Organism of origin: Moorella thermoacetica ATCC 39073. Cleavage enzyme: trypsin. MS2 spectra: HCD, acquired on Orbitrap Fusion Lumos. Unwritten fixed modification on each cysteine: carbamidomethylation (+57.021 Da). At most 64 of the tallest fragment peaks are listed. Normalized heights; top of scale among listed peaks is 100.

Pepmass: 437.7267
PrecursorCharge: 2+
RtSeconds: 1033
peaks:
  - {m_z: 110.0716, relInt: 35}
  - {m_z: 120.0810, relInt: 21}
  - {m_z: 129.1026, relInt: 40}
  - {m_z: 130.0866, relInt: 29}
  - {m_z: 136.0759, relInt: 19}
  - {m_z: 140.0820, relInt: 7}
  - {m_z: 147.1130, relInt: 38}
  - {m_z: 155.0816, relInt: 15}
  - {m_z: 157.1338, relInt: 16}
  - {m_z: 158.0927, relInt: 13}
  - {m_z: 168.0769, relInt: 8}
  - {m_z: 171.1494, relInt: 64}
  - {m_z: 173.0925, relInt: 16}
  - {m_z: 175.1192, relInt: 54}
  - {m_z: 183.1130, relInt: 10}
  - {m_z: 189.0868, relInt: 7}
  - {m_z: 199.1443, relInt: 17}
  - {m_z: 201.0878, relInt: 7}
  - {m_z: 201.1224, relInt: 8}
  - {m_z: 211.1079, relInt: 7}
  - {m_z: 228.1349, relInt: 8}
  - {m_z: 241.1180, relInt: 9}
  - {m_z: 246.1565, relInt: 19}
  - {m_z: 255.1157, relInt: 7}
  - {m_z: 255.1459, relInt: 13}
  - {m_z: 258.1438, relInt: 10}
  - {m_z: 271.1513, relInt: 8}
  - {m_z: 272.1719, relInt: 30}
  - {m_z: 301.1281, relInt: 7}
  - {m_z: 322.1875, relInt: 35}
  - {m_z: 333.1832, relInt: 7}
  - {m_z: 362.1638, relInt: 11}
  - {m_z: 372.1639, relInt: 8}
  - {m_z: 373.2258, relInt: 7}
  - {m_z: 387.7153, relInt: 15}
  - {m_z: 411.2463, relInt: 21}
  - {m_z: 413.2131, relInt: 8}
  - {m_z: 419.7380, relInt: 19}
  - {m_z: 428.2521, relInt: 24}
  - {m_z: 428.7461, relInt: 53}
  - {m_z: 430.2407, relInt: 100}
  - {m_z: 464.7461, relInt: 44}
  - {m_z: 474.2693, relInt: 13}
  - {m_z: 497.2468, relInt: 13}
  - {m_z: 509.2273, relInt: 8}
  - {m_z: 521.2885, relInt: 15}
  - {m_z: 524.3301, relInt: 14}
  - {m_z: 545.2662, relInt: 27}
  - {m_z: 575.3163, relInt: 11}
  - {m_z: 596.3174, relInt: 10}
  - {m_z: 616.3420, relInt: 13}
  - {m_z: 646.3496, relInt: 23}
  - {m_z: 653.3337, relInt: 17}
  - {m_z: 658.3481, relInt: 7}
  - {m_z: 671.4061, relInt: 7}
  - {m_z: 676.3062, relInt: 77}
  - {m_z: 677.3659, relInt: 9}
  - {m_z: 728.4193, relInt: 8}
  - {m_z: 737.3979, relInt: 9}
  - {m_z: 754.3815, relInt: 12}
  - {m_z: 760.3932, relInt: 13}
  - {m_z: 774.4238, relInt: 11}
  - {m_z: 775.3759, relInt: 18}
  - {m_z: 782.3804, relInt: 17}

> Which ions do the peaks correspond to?
430.24 → y4
676.31 → y6
171.15 → a2
175.12 → y1
545.27 → y5
775.38 → y7
199.14 → b2
158.09 → y1-NH3
413.21 → y4-NH3

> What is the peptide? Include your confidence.
VVMDGPTR, 99%

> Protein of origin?
ABC transporter related protein (Moth_0707, Q2RKL4), residues 513 to 520; the same sequence is also encoded elsewhere (other genes: 2).

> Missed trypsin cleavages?
No, none.

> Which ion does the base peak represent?
That's y4 at m/z 430.2407, in other words the last 4 residues (GPTR), charge 1+.